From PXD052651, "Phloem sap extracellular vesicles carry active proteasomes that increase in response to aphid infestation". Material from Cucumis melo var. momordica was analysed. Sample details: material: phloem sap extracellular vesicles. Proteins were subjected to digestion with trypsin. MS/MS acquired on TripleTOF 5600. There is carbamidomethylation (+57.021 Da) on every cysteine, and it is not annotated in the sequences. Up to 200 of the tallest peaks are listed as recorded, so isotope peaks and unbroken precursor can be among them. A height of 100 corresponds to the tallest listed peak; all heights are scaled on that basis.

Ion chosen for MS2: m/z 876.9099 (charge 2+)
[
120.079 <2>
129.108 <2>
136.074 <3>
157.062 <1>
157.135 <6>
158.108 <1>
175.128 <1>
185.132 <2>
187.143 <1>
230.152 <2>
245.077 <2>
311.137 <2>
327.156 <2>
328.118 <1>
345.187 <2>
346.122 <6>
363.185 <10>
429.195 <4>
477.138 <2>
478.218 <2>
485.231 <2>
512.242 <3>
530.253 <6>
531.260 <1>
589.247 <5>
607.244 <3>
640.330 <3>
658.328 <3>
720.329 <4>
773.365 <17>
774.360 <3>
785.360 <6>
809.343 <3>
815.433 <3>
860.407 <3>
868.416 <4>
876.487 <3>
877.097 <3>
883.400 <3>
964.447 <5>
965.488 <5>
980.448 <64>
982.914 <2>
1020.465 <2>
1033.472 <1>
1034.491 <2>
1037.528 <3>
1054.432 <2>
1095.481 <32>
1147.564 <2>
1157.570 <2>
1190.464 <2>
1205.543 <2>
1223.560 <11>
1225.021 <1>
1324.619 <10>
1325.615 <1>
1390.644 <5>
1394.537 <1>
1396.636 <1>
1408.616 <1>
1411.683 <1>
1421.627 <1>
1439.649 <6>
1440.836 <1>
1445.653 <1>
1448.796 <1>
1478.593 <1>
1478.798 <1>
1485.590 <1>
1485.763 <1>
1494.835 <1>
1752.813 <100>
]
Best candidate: AIEDTKDPYIEDMGR (0.99)
Precursor error: +0.9 ppm | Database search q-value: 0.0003 | Source protein: Cysteine proteinase inhibitor 5-like (E5676_scaffold48614G00010, A0A5A7UB42) | Protein positions: 25-39 | Residues whose order the peaks leave open: A1-I2, E11-D12, M13-R15
What each peak is: 136.074 -> Y immonium; 157.135 -> a2; 185.132 -> b2; 245.077 -> internal ED; 346.122 -> internal EDT; 363.185 -> y3; 429.195 -> b4; 512.242 -> b5-H2O; 530.253 -> b5; 531.260 -> b5 iso1; 589.247 -> y5-H2O; 607.244 -> y5; 640.330 -> b6-H2O; 658.328 -> b6; 720.329 -> y6; 773.365 -> b7; 883.400 -> y7; 980.448 -> y8; 1033.472 -> b9; 1095.481 -> y9; 1205.543 -> y10-H2O; 1223.560 -> y10; 1324.619 -> y11; 1325.615 -> y11 iso1; 1390.644 -> b12; 1421.627 -> y12-H2O; 1439.649 -> y12; 1752.813 -> precursor